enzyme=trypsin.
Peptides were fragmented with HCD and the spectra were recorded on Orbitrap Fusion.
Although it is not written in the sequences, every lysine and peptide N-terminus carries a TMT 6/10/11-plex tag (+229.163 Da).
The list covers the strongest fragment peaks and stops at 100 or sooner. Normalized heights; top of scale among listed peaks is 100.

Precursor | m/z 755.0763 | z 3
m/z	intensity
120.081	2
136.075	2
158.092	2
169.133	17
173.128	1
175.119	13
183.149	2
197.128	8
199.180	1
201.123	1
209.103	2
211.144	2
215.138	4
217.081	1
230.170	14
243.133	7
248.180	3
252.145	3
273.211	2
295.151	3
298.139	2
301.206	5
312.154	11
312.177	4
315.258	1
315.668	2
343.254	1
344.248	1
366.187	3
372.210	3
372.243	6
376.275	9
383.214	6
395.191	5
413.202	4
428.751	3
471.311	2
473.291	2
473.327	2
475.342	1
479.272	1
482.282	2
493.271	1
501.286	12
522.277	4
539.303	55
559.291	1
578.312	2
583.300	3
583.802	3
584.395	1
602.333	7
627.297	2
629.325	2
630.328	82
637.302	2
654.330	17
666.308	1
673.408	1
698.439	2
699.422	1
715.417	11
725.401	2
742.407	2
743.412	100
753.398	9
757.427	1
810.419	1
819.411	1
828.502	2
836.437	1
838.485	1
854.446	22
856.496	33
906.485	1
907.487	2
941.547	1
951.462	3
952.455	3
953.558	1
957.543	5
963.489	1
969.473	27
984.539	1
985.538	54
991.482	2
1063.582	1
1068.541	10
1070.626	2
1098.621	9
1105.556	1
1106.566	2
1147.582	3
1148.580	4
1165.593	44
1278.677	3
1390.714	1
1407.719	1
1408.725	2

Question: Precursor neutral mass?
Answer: M = (m/z − 1.00728) × 3 = 2262.207 Da.

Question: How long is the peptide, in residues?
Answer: Residues: 19.

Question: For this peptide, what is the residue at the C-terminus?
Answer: Arginine (R).

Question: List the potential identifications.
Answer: AAEEIIELPVDTVDGVAHR - 0.99

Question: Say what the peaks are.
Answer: {"y1-NH3": 158.092, "internal-PV-CO": 169.133, "internal-TV-CO": 173.128, "y1": 175.119, "internal-LP-CO": 183.149, "internal-PV": 197.128, "internal-TV": 201.123, "internal-AH": 209.103, "internal-LP": 211.144, "internal-EI-CO": 215.138, "internal-DT": 217.081, "cleaved tag": 230.170, "internal-EI": 243.133, "a1": 273.211, "y2-NH3": 295.151, "b1": 301.206, "internal-PVD": 312.154, "y2": 312.177, "a2": 344.248, "y3-NH3": 366.187, "b2": 372.243, "y3": 383.214, "internal-PVDT": 413.202, "a3": 473.291, "y4": 482.282, "b3": 501.286, "y5-NH3": 522.277, "y5": 539.303, "y11^2": 583.300, "y11^2 M+1": 583.802, "a4": 602.333, "internal-PVDTVD": 627.297, "b4": 630.328, "y6-NH3": 637.302, "y6": 654.330, "a5": 715.417, "b5-H2O": 725.401, "b5": 743.412, "y7": 753.398, "a6": 828.502, "y8-H2O": 836.437, "b6-H2O": 838.485, "y8": 854.446, "b6": 856.496, "y9-H2O": 951.462, "y9-NH3": 952.455, "a7": 957.543, "y9": 969.473, "b7": 985.538, "y10": 1068.541, "a8": 1070.626, "b8": 1098.621, "y11-H2O": 1147.582, "y11-H2O M+1": 1148.580, "y11": 1165.593, "y12": 1278.677, "y13": 1407.719, "y13 M+1": 1408.725}

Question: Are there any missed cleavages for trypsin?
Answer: It has none.